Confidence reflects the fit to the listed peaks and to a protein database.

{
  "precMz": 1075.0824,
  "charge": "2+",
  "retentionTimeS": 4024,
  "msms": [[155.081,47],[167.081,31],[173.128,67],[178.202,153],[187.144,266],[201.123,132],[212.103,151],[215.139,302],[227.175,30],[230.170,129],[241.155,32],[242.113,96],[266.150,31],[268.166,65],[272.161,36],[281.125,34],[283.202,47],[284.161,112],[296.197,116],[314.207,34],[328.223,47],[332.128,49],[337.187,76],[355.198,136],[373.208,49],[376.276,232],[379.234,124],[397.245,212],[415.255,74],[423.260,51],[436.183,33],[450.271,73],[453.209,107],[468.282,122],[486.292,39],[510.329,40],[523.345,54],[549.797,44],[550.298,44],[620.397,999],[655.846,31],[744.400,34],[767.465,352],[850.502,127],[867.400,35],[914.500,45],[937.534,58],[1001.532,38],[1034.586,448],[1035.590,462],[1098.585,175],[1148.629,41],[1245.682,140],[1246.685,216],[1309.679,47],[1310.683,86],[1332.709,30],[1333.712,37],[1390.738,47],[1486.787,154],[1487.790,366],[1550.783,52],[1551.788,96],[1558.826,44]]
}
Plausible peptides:
1) TLISLAPGSPNPSM[Oxidation]FPFK[TMT6plex]	99%
Monoisotopic mass: 2148.1492 Da; Precursor error: +0.5 ppm; Bond coverage: 13 of 17; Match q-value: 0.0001; Neutral mass: 2148.150 Da; Order taken from the database: T1-L2, L5-A6, P7-S9
Peak assignments: y1 = 376.276; y2 = 523.345; y3 = 620.397; y4 = 767.465; y5 = 914.500; y6 = 1001.532; y7 = 1098.585; y9 = 1309.679; y12 = 1550.783; b2 = 215.139; b3 = 328.223; b4 = 415.255; b10 = 937.534; b12 = 1148.629; y5-CH4SO = 850.502; y7-CH4SO = 1034.586; y9-CH4SO = 1245.682; y10-CH4SO = 1332.709; y12-CH4SO = 1486.787; b4-H2O = 397.245; b5-H2O = 510.329; a2 = 187.144; int PGS = 242.113; int SLA = 272.161; int LIS-H2O = 296.197; int LIS = 314.207; int PSM[Oxidation] = 332.128; int PGSPN = 453.209; cleaved tag = 230.170; y7-CH4SO M+1 = 1035.590; y10-CH4SO M+1 = 1333.712; y12 M+1 = 1551.788

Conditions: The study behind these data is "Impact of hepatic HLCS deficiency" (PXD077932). This sample is of Mus musculus origin. Digested with trypsin. Spectra were recorded on Orbitrap Fusion Lumos using HCD fragmentation.